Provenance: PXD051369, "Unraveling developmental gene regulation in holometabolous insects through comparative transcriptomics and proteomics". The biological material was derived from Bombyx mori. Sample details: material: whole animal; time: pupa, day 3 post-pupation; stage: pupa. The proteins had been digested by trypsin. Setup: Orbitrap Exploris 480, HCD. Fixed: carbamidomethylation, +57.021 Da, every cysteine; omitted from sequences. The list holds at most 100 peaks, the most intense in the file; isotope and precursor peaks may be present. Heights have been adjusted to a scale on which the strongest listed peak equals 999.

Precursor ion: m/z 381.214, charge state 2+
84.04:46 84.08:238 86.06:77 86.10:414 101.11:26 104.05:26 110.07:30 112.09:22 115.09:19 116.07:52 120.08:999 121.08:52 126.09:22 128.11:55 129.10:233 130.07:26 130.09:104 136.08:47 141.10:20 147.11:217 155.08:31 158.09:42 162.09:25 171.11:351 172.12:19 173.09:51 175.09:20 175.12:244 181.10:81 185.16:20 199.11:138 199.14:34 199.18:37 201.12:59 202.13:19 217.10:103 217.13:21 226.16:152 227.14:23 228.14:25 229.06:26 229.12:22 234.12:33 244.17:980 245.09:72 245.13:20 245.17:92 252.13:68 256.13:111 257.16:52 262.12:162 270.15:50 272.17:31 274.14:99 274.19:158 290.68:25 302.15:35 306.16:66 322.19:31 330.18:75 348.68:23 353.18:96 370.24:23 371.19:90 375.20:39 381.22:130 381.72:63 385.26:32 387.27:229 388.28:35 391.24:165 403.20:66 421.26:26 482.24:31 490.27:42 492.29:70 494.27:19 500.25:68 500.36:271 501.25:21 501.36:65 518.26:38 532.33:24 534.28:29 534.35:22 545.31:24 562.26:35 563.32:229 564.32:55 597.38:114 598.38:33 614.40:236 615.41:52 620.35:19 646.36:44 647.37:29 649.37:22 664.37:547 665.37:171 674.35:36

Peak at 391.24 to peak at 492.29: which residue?
Measured gap 101.05 versus residue mass 101.05: a match to threonine (T).

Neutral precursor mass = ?
760.413 Da, i.e. (m/z − 1.00728) × 2.

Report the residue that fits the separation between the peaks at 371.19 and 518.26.
The gap comes to 147.07. The residue that fits is phenylalanine (F), residue mass 147.07.

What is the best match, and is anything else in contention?
PTATFPK, 99%

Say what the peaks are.
84.08 = K-NH3 immonium | 101.11 = K immonium | 120.08 = F immonium | 121.08 = F immonium M+1 | 129.10 = y1-H2O | 130.09 = y1-NH3 | 147.11 = y1 | 155.08 = int(TA-H2O) | 171.11 = a2 | 172.12 = a2 M+1 | 173.09 = int(TA) | 181.10 = b2-H2O | 199.11 = b2 | 217.13 = int(FP-CO) | 226.16 = y2-H2O | 227.14 = y2-NH3 | 244.17 = y2 | 245.13 = int(FP) | 245.17 = y2 M+1 | 252.13 = b3-H2O | 256.13 = int(TAT-H2O) | 270.15 = b3 | 274.14 = int(TAT) | 353.18 = b4-H2O | 371.19 = b4 | 381.22 = parent^2+ | 381.72 = parent^2+ M+1 | 391.24 = y3 | 490.27 = a5 | 492.29 = y4 | 500.25 = b5-H2O | 501.25 = b5-H2O M+1 | 518.26 = b5 | 545.31 = y5-H2O | 563.32 = y5 | 564.32 = y5 M+1 | 646.36 = y6-H2O | 664.37 = y6 | 665.37 = y6 M+1